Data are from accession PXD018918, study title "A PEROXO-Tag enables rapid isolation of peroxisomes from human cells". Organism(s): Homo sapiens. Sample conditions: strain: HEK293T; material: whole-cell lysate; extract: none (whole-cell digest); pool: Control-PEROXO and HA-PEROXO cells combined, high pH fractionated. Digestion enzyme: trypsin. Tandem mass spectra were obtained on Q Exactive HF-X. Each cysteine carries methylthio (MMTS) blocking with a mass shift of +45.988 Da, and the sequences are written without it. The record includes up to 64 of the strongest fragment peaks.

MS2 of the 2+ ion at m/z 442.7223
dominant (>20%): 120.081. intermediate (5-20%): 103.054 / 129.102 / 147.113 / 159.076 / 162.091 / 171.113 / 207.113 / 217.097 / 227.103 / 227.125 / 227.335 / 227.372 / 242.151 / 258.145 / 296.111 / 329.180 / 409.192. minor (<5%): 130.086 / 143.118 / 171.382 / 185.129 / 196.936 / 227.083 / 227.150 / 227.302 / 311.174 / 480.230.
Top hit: FSAVALCK (75%); alternatively other (25%)
Precursor neutral mass: 883.430 Da
Peak identities: Imm-F = 120.081, y1-H2O = 129.102, y1-NH3 = 130.086, internal AV-CO = 143.118, y1 = 147.113, internal SA = 159.076, internal AV = 171.113, internal AL = 185.129, a2 = 207.113, b2-H2O = 217.097, internal AVA = 242.151, internal SAV = 258.145, y2 = 296.111, internal SAVA = 329.180, y3 = 409.192, y4 = 480.230